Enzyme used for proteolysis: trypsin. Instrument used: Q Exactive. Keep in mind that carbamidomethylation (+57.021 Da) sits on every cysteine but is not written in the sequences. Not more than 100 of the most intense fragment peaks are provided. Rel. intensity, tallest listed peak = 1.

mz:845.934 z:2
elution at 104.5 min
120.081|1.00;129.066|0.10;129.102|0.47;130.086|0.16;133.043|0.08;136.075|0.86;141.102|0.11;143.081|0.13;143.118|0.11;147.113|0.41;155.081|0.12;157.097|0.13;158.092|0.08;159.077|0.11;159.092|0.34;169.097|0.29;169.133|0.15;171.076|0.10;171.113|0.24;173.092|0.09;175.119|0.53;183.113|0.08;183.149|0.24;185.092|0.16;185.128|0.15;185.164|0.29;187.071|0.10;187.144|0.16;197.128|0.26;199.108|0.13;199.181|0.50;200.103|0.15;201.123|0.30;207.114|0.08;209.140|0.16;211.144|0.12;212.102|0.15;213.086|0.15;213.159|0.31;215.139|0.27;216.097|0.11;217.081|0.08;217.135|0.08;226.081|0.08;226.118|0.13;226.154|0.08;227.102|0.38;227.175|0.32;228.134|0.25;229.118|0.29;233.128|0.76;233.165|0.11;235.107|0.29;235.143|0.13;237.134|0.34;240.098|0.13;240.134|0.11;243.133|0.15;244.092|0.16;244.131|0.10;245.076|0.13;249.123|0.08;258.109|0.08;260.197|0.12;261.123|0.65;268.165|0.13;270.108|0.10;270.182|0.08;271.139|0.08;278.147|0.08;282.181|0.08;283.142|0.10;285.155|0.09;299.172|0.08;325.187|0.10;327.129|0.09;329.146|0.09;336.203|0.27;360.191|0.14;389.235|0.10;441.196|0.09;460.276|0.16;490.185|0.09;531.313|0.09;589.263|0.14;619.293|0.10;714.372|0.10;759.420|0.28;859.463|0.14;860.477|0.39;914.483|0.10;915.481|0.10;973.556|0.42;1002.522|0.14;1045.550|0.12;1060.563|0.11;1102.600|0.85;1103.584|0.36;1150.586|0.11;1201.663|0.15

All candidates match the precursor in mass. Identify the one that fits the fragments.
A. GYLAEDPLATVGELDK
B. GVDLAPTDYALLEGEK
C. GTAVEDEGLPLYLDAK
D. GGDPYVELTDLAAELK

D, GGDPYVELTDLAAELK. Matched b and y fragment ions: 1 for A, 3 for B, 2 for C and 13 for D.

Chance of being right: 99%
Ion assignments:
imm. Y	136.075
y10	1102.600
y1-H2O	129.102
y9	973.556
y1	147.113
y8	860.477
y7	759.420
y4	460.276
y1-NH3	130.086
y11	1201.663
b6	589.263
int. PYV	360.191
y2	260.197
int. GDP	270.108
y3	389.235
b4	327.129
y5	531.313
b5	490.185